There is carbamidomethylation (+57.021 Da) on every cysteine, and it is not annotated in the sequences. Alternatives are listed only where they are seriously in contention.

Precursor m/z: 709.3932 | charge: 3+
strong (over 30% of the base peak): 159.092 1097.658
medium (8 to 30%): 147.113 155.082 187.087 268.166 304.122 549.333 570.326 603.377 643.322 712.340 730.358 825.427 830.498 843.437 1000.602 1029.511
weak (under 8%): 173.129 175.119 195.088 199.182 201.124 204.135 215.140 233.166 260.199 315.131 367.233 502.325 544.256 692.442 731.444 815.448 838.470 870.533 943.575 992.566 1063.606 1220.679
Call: HGVSYVSLWPGLVQTELLK (prob. 0.99)
Modified residues: none
Formula: C100H156N24O27
Mass error: +0.3 ppm
Explained intensity: 79%
Backbone bonds with an ion: 14 of 18
Source protein: Dehydrogenase/reductase (SDR family) member 1 (DHRS1, Q2KIS4)
Protein positions: 184-202
Protein's organism: Bos taurus
Neutral mass: 2125.158 Da
Marked peaks: y1 at 147.11, y2 at 260.20, y4 at 502.33, y5 at 603.38, y6 at 731.44, y7 at 830.50, y8 at 943.58, y9 at 1000.60, y10 at 1097.66, y10(2+) at 549.33, b2 at 195.09, b5 at 544.26, b6 at 643.32, b7 at 730.36, b8 at 843.44, b9 at 1029.51, b7-18 at 712.34, b8-18 at 825.43, a8 at 815.45, int. PG at 155.08, int. SL-28 at 173.13, int. SL at 201.12, int. PGL at 268.17, int. PGLV at 367.23, immonium W at 159.09

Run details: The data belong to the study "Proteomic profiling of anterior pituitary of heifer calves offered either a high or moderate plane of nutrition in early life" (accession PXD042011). Species sampled: Bos taurus. Experimental condition: material: anterior pituitary; time: 21 weeks of age. Proteins were proteolysed with trypsin. Fragmentation by HCD; spectra measured on Q Exactive HF.